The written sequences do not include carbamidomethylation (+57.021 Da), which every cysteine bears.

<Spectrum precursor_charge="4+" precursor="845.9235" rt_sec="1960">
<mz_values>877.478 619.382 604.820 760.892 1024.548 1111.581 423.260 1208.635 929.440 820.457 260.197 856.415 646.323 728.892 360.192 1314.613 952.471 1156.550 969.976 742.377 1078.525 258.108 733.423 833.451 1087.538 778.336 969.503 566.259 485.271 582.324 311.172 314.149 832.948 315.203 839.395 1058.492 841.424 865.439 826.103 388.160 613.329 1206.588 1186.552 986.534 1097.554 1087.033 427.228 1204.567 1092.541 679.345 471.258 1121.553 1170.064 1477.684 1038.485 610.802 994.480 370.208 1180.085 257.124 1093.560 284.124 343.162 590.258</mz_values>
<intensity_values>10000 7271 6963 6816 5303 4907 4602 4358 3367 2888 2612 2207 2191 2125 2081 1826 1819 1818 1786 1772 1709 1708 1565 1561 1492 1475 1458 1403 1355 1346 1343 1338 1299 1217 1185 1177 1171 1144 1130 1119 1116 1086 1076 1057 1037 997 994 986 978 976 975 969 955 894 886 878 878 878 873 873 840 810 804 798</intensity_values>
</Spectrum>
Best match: INKEQENIGAGQLNDKGEFSPSFGSNPVYLK (prob. 0.99)
Modified residues: none | Chemical formula: C149H230N40O50 | Calculated monoisotopic mass: 3379.6684 Da | Backbone bonds with an ion: 16 of 30 | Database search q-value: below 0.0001 | From protein: GlcNAc-binding protein A (gbpA, B6EQB6) | Species: Aliivibrio salmonicida | Order not fixed by the main ion series: I1-E4, G9-A10, G11-E18, F19-S20, P27-V28, L30-K31
Explained peaks: int. AGQ = 257.124 | int. EQ = 258.108 | y2 = 260.197 | int. NPV = 311.172 | int. GAGQ = 314.149 | int. LND = 343.162 | int. PVY = 360.192 | int. AGQL = 370.208 | y3 = 423.260 | int. LNDK = 471.258 | b4 = 485.271 | int. PSFGSN = 590.258 | y11++ = 604.820 | b5 = 613.329 | y5 = 619.382 | y6 = 733.423 | b6 = 742.377 | y7 = 820.457 | b7-NH3 = 839.395 | precursor-H2O++++ = 841.424 | b7 = 856.415 | y8 = 877.478 | b8-NH3 = 952.471 | b8 = 969.503 | b18++ = 969.976 | y9 = 1024.548 | b20-NH3++ = 1078.525 | b20++ = 1087.033 | b20++ isotope = 1087.538 | y10-H2O = 1093.560 | b10 = 1097.554 | y10 = 1111.581 | b22-H2O++ = 1170.064 | y23++ = 1206.588 | y11 = 1208.635
Further peaks fit a co-eluting peptide: GYFKEEGLNVTIQEPADPSM[+15.9949]PAK, 3+, precursor 846.41. Ions: y3 = 315.203 | y6 = 646.323 | y9 = 929.440 | b9 = 1038.485

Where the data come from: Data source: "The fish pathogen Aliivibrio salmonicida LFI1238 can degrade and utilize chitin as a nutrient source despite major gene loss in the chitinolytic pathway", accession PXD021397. Taxon: Aliivibrio salmonicida LFI1238. Conditions of this sample: strain: LFI1238; medium: minimal medium with 1% beta-chitin as sole carbon source; time: mid-exponential phase. Peptides were generated by digestion with trypsin. Which instrument and fragmentation? Q Exactive and HCD.